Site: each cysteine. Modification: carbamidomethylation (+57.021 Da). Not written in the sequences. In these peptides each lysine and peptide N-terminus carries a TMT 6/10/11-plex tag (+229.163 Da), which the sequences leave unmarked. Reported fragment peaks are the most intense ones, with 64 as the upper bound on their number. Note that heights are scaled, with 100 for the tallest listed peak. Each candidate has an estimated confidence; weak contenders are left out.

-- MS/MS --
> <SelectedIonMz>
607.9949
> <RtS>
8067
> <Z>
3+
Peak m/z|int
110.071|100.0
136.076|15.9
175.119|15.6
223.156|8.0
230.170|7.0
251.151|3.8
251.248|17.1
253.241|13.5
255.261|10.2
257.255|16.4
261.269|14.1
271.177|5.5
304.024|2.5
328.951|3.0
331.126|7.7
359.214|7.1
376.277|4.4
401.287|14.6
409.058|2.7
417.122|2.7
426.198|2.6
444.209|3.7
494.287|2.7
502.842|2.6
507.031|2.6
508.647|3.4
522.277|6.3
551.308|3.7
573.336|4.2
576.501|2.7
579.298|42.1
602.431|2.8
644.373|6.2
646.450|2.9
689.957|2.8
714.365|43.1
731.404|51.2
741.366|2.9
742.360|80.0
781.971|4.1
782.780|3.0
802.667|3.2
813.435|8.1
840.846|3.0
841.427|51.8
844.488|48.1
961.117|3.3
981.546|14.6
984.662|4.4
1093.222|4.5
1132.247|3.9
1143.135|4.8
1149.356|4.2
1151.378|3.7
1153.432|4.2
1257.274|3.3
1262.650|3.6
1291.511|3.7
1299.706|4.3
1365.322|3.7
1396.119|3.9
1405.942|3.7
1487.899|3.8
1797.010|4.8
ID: EYGYVHLSAGDLLR
Chance of being right: 99%
Elemental formula: C80[13C]4H129N20[15N]O24
Bond coverage: 11 of 13
Protein match: UMP-CMP kinase (MGAL_10B055101, A0A8B6DMU9)
Position in protein: 27-40
Taxon: Mytilus galloprovincialis
Stretches of unproven order: G10-D11
What each peak is: Imm-H = 110.07, b4 = 742.36, b5 = 841.43, y7 = 731.40, y8 = 844.49, a4 = 714.37, b3 = 579.30, Imm-Y = 136.08, y1 = 175.12, y3 = 401.29, y9 = 981.55, a5 = 813.44, HL-28 internal = 223.16, SAGD internal = 331.13, b1 = 359.21, intact tag = 230.17, b2 = 522.28, y6 = 644.37, y2-17 = 271.18, y5 = 573.34, HL internal = 251.15, a3 = 551.31

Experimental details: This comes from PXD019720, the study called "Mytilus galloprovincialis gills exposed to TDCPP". Material from Mytilus galloprovincialis was analysed. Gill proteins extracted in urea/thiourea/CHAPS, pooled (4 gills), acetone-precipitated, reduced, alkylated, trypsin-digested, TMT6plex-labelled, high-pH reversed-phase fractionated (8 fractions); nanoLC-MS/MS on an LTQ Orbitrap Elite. The sample: run type: fraction series; material: gills; mixed conditions: control, solvent control (acetone) and TDCPP 10 µg/L at 7 and 28 days; extract: high pH reversed-phase peptide fraction; fraction: fraction 6. Cleavage enzyme: trypsin. The mass spectrometer used for acquisition was LTQ Orbitrap Elite.